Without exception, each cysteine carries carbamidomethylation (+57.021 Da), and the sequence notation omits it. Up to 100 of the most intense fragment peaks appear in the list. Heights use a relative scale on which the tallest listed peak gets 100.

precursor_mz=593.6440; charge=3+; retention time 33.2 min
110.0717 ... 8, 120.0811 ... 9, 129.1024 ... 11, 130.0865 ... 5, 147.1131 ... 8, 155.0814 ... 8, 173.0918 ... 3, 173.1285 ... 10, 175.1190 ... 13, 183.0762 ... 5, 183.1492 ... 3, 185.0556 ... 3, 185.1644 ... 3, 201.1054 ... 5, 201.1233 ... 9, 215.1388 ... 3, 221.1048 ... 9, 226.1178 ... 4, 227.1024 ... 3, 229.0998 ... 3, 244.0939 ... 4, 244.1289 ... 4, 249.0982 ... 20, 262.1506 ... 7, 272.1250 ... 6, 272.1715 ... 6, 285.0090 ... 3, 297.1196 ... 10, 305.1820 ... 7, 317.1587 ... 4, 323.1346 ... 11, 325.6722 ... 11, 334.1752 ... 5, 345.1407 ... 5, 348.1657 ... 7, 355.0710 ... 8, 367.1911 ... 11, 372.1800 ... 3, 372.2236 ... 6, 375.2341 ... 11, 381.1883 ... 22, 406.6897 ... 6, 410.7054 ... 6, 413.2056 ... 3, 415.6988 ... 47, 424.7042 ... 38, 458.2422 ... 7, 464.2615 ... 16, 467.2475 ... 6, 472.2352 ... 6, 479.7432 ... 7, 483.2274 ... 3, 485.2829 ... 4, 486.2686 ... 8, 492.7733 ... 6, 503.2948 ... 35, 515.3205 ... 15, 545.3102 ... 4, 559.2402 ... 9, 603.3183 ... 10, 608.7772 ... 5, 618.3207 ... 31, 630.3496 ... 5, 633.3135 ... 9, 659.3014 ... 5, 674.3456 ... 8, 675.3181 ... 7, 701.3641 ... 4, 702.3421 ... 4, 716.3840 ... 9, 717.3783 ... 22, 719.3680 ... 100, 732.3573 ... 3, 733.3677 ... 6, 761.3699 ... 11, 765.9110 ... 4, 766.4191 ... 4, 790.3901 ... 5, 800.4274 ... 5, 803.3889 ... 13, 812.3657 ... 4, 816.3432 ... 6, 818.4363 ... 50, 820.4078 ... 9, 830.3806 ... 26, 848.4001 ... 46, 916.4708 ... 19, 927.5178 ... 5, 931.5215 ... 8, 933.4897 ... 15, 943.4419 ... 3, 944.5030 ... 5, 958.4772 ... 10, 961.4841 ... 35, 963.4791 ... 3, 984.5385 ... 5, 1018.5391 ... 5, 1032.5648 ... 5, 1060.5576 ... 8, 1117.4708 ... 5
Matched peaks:
110.0717	imm. H
173.1285	int SL-CO
175.1190	y1
201.1233	int SL
221.1048	a2
244.0939	int DQ
249.0982	b2
262.1506	y2
317.1587	b5^2
345.1407	int EQS
348.1657	b3
372.1800	b6-H2O^2
375.2341	y3
381.1883	b6^2
415.6988	b7-H2O^2
424.7042	b7^2
485.2829	y4-H2O
486.2686	y4-NH3
503.2948	y4
618.3207	y5
633.3135	b5
701.3641	y6-H2O
702.3421	y6-NH3
716.3840	y12^2
719.3680	y6
761.3699	b6
765.9110	y13^2
766.4191	y13^2+i
800.4274	y7-H2O
818.4363	y7
820.4078	a7
848.4001	b7
931.5215	y8
933.4897	a8
961.4841	b8
1032.5648	a9
1060.5576	b9
First choice: [Gln->pyro-Glu]-QHVREQSLVTDQLSR [confident, 99%]
Modified residues: cyclisation to pyroglutamate on the N-terminus
Chemical formula: C74H123N25O26
Calculated monoisotopic mass: 1777.9071 Da
Share of listed intensity explained: 59%
Cleavages seen: 12 of 14
Organism: Homo sapiens

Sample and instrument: Origin (species): Homo sapiens. Note that fragmentation was by HCD.